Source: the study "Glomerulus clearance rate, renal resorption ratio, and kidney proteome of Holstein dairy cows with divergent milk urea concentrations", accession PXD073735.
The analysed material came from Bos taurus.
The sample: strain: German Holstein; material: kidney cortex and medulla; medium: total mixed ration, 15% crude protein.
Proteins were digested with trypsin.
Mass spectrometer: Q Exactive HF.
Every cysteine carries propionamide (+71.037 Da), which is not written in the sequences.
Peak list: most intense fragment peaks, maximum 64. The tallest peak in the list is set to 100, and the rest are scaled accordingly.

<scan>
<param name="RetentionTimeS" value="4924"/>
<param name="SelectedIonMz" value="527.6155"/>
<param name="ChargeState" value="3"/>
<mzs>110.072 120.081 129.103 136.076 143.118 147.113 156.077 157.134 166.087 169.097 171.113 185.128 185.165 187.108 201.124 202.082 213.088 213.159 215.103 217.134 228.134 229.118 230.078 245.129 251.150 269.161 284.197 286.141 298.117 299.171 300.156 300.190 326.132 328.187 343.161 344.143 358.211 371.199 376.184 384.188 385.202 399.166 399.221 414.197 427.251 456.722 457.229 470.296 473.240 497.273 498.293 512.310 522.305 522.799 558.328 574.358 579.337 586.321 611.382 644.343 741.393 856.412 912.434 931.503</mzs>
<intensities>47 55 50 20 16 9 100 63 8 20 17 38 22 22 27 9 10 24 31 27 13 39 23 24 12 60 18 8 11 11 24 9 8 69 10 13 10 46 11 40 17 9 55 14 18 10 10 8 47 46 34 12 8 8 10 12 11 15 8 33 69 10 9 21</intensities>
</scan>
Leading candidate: VDIVAINDPFIDLH
Certainty: 99%
Modifications: none
Theoretical neutral mass: 1579.8246 Da
Mass error: +0.0 ppm
Matched intensity: 80%
Measured neutral mass: 1579.825 Da
Residues whose order the peaks leave open: V1-D2
Identified fragments: {"156.077": "y1", "328.187": "b3", "741.393": "y6", "157.134": "internal AI-CO", "269.161": "y2", "120.081": "imm(F)", "399.221": "internal DIVA", "110.072": "imm(H)", "473.240": "internal DPFI", "497.273": "y4", "371.199": "y6++", "384.188": "y3", "229.118": "internal DI", "185.128": "internal AI", "498.293": "b5", "644.343": "y5", "215.103": "b2", "201.124": "internal DI-CO", "217.134": "internal PF-CO", "213.159": "internal IV", "245.129": "internal PF", "230.078": "internal ND", "187.108": "a2", "185.165": "internal IV-CO", "284.197": "internal IVA", "427.251": "b4", "171.113": "internal VA", "143.118": "internal VA-CO", "586.321": "internal PFIDL", "414.197": "internal AIND", "228.134": "internal IN", "251.150": "y2-H2O", "376.184": "internal FID", "299.171": "internal AIN", "213.088": "internal DP", "343.161": "internal IND", "358.211": "internal PFI", "856.412": "y7", "202.082": "internal ND-CO", "300.190": "a3", "470.296": "a5", "611.382": "b6"}